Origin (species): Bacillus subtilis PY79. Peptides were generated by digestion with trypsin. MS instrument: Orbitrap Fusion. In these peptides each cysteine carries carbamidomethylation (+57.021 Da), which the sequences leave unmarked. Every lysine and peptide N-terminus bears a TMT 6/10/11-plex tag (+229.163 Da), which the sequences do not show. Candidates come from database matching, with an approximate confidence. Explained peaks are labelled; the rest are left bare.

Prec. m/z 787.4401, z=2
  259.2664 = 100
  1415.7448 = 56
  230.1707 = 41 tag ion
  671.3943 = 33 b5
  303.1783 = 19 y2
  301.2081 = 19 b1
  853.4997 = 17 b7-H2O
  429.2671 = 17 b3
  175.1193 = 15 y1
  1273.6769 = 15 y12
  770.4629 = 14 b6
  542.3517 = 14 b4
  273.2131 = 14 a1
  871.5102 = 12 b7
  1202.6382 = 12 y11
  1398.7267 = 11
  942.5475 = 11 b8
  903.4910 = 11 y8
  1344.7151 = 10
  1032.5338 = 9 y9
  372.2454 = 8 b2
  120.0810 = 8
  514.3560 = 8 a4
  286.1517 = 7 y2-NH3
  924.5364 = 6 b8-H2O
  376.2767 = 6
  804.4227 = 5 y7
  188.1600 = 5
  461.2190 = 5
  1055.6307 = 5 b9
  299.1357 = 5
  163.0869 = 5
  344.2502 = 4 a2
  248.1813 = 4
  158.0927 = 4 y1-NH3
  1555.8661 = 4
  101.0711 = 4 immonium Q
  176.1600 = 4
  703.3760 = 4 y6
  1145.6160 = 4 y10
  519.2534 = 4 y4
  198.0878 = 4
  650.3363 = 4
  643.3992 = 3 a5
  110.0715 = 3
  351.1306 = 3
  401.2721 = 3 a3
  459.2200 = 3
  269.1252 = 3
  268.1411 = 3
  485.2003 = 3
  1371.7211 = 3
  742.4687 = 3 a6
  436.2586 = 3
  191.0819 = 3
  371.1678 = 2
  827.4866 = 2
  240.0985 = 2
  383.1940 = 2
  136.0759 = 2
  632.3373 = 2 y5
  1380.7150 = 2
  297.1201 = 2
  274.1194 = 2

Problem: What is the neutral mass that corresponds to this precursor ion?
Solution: 1572.866 Da, the result of (m/z minus 1.00728) times 2.

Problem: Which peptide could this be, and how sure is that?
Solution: AAGIEVTAISEQR (99%)

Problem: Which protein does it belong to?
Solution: 5-oxoprolinase subunit A (pxpA, P42963), residues 243 to 255.

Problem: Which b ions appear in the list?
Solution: b1, b2, b3, b4, b5, b6, b7, b8 and b9.

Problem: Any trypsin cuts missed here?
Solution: No.

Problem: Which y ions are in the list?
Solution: y1, y2, y4, y5, y6, y7, y8, y9, y10, y11 and y12.